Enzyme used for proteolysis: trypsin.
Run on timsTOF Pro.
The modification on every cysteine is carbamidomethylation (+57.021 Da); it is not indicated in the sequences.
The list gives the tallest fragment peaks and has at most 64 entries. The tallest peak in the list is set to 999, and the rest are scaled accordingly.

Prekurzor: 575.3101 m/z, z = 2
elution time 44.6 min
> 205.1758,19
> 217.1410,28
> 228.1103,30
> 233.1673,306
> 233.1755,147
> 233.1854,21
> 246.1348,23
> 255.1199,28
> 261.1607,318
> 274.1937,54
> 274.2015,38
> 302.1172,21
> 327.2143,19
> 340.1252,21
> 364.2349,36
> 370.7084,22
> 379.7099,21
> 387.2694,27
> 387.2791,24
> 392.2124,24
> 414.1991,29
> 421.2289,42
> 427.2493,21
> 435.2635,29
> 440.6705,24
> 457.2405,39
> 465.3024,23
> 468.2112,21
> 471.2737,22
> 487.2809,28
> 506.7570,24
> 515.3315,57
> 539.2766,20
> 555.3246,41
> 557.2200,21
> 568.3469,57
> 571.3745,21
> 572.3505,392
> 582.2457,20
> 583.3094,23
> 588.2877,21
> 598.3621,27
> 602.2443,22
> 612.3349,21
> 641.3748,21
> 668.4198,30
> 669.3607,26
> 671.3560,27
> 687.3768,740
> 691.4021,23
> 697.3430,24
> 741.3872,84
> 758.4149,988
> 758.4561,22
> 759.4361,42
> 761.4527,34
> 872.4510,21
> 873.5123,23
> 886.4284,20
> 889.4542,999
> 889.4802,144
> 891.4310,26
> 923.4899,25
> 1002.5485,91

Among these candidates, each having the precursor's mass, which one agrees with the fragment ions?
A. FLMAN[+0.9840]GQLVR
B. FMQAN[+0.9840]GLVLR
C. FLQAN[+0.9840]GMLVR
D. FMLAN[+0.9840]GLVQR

Best fit: A
b and y ions matched to peaks: 9 for A, 2 for B, 4 for C and 6 for D.

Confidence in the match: very high, 99%
Peak identities: 233.1673 [a2+], 261.1607 [b2+], 379.7099 [y7++], 387.2694 [y3+], 414.1991 [int(N[+0.9840]GQL)], 515.3315 [y4+], 555.3246 [y5-NH3+], 572.3505 [y5+], 687.3768 [y6+], 741.3872 [y7-NH3+], 758.4149 [y7+], 889.4542 [y8+], 1002.5485 [y9+]